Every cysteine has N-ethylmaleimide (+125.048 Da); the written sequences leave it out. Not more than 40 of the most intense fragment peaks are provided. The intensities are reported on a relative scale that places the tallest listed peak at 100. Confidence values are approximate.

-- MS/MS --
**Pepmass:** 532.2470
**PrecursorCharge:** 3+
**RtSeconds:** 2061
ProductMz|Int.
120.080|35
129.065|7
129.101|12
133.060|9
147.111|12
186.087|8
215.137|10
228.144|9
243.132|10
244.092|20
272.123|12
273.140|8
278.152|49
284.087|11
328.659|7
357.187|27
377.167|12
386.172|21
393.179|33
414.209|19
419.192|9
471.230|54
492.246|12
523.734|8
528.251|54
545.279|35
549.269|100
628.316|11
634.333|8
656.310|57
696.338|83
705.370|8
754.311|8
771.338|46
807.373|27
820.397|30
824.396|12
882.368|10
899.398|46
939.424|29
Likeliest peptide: RAEGGGQDQFGVDMK (confidence 99%)
Elemental formula: C65H103N21O24S
Fragment assignments:
120.080,imm. F
129.101,y1-H2O
147.111,y1
186.087,int(GQ)
228.144,b2
244.092,int(QD)
272.123,int(GVD)
278.152,y2
328.659,b7^2
357.187,b3
377.167,b8-H2O^2
386.172,b8^2
393.179,y3
414.209,b4
419.192,int(FGVD)
471.230,b5
492.246,y4
523.734,b10^2
528.251,b6
549.269,y5
628.316,a7
656.310,b7
696.338,y6
754.311,b8-NH3
771.338,b8
807.373,y7-NH3
824.396,y7
882.368,b9-NH3
899.398,b9
939.424,y8

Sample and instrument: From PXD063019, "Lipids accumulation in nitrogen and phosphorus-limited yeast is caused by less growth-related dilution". The study's record names Yarrowia lipolytica and Rhodotorula toruloides. Conditions of this sample: strain: IFO0880; material: cells; method: label-free data-dependent acquisition, Orbitrap Fusion Lumos. Digest: trypsin. Fragmentation = HCD.